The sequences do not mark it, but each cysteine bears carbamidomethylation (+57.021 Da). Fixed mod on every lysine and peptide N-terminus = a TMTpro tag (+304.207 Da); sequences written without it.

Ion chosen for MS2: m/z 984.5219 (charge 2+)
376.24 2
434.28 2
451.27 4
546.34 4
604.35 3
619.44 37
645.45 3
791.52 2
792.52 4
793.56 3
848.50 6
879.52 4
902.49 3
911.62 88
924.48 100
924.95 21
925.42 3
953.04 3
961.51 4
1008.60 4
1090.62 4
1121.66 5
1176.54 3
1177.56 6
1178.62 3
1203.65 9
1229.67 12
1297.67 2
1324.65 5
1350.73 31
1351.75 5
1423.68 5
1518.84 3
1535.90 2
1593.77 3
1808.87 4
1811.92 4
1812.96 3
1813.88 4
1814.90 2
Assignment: AAVVFPEYDLSPEAR, 90%
PTMs: only the fixed ones
Elemental formula: C84[13C]7H139N19[15N]2O27
Calculated monoisotopic mass: 1967.0325 Da
Precursor mass error: -1.6 ppm
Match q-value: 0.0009
Source protein: Alpha/beta hydrolase fold-3 domain-containing protein (KY5_0049, A0A291Q0P0)
Residues: 118-132
Species: Streptomyces formicae
Observed mass: 1967.029 Da
Residues the ladder does not order: A2-V3, P6-P12, E13-R15
Annotation:
* 1176.54 = y10
* 376.24 = b1 +A
* 546.34 = b3 +AV
* 645.45 = b4 +V
* 792.52 = b5 +F
* 1593.77 = b12

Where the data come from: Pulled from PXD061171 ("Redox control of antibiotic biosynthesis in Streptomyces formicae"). The analysed material came from Streptomyces formicae. Recorded for this sample: material: whole-cell biomass; medium: SFM agar; time: 5 days growth. The proteins underwent trypsin digestion. Instrument and fragmentation method: Orbitrap Eclipse, CID. MS2 resolution: low (0.5 m/z tolerance).